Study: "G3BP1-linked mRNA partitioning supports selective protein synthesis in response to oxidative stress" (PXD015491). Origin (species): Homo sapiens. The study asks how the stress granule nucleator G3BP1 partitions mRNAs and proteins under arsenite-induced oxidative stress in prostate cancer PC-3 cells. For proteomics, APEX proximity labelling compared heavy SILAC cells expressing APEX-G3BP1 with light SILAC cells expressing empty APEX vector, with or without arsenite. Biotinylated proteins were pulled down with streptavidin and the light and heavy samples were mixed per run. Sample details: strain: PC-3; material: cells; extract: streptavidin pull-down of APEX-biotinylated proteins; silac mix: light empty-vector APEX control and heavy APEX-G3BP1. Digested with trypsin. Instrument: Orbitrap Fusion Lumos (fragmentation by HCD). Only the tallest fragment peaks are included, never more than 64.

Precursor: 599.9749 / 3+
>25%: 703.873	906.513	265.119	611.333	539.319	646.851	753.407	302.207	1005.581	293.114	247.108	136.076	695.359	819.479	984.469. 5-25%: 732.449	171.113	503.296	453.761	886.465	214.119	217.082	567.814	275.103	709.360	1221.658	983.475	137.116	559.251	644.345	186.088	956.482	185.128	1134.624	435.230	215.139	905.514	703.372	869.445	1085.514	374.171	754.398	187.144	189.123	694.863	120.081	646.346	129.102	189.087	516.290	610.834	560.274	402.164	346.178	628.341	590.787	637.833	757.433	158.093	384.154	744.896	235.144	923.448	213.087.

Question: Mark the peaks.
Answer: 185.128 [y1+ +R(+10.01)]; 539.319 [y5+]; 732.449 [y7+ +GK(+8.01)]; 819.479 [y8+ +S]; 906.513 [y9+ +S]; 453.761 [y9++]; 1005.581 [y10+ +V]; 503.296 [y10++]; 1134.624 [y11+ +E]; 567.814 [y11++]; 1221.658 [y12+ +S]; 611.333 [y12++]; 646.851 [y13++ +A]; 703.873 [y14++ +N]; 753.407 [y15++ +V]; 293.114 [b2+ +EY]; 694.863 [y14-H2O++]; 695.359 [y14-NH3++]; 744.896 [y15-NH3++]; 275.103 [b2-H2O+]; 374.171 [b3-H2O+]; 559.251 [b5-H2O+]; 265.119 [a2+]; 158.093 [internal NA-CO]; 186.088 [internal NA]; 189.087 [internal SE-CO]; 214.119 [internal VN]; 217.082 [internal SE]; 402.164 [internal NASE]; 136.076 [immonium Y]

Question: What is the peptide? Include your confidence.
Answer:
* EYVNASEVSSGK(+8.01)PVSAR(+10.01) (99%)